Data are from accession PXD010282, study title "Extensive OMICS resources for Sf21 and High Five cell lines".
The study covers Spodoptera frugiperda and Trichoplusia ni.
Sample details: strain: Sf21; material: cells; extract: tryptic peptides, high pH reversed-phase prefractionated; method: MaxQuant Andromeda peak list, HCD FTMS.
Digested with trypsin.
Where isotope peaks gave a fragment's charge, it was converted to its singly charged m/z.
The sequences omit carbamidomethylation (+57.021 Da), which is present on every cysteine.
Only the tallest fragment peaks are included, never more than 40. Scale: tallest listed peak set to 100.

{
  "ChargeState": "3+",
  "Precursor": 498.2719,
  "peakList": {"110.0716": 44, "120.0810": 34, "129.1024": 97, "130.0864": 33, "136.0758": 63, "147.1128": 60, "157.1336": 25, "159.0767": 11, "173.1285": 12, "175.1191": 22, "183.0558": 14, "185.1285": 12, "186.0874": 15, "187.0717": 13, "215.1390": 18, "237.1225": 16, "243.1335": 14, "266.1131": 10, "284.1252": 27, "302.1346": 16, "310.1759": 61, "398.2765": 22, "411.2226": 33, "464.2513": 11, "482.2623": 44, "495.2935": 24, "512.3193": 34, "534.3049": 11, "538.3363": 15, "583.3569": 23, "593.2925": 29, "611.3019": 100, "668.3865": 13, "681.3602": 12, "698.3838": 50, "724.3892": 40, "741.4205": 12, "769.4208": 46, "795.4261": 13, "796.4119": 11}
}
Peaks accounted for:
y1 +K 147.11
y2 +Y 310.18
y3 +T 411.22
y4 +A 482.26
y5 +E 611.30
y6 +I 724.39
y7 +A 795.43
b4 398.28
b5 +N 512.32
b6 +A 583.36
b7 +D 698.38
b8 +A 769.42
y1-H2O 129.10
y1-NH3 130.09
y4-H2O 464.25
y5-H2O 593.29
b5-NH3 495.29
b7-NH3 681.36
a8 741.42
internal AI-CO 157.13
internal AD-CO 159.08
internal AI 185.13
internal NA 186.09
internal AD 187.07
internal IE-CO 215.14
internal IE 243.13
internal EAT-H2O 284.13
internal EAT 302.13
Y immonium 136.08
Possible peptides: {"KLGVNADAIEATYK": 0.99}
PTMs: none
Molecular formula: C66H109N17O22
Theoretical neutral mass: 1491.7933 Da
Backbone bonds with an ion: 10 of 13
Termini: one end was not made by the enzyme
Stretches of unproven order: K1-V4